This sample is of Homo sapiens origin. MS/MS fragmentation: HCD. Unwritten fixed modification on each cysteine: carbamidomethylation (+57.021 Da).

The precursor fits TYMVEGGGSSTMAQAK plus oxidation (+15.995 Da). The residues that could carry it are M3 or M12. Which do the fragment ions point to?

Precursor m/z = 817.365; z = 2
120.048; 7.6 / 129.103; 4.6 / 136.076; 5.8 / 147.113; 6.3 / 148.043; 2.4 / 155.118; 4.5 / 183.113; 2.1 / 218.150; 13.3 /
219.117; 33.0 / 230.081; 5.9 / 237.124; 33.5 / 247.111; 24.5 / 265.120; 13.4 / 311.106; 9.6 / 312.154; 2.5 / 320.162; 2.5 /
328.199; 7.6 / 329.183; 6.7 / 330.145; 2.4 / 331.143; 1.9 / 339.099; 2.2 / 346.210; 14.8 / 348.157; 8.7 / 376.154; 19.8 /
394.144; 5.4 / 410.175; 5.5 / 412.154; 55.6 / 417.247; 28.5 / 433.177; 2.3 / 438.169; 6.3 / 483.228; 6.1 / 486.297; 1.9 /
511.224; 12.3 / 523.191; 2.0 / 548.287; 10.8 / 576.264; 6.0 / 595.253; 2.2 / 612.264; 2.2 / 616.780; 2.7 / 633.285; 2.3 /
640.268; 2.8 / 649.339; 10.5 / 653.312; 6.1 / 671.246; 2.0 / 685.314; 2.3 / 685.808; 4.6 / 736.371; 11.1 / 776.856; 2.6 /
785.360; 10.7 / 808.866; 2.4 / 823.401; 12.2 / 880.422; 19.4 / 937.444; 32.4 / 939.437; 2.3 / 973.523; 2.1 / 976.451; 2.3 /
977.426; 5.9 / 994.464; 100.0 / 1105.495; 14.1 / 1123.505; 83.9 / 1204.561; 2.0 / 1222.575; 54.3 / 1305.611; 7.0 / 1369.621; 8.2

The site is M3, and the peptide is written TYM(+15.99)VEGGGSSTMAQAK. M3 fits b_3 at 412.154, y_11 at 994.464 and y_12 at 1123.505; the alternative, M12, fails to.

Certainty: 99%
Annotation: 129.10 y_1-H2O | 136.08 Imm-Y | 147.11 y_1 | 218.15 y_2 | 237.12 a_2 | 247.11 b_2-H2O | 265.12 b_2 | 311.11 internal YM(+15.99) | 328.20 y_3-H2O | 329.18 y_3-NH3 | 331.14 internal MAQ | 346.21 y_3 | 348.16 b_3-CH4SO | 376.15 internal M(+15.99)VE | 394.14 b_3-H2O | 410.18 internal YM(+15.99)V | 412.15 b_3 | 417.25 y_4 | 433.18 internal M(+15.99)VEG | 483.23 a_4 | 511.22 b_4 | 548.29 y_5 | 576.26 b_5-CH4SO | 633.29 b_6-CH4SO | 640.27 b_5 | 649.34 y_6 | 653.31 y_14-CH4SO^2 | 685.31 y_14^2 | 736.37 y_7 | 823.40 y_8 | 880.42 y_9 | 937.44 y_10 | 976.45 y_11-H2O | 977.43 y_11-NH3 | 994.46 y_11 | 1105.50 y_12-H2O | 1123.51 y_12 | 1204.56 y_13-H2O | 1222.58 y_13 | 1305.61 y_14-CH4SO | 1369.62 y_14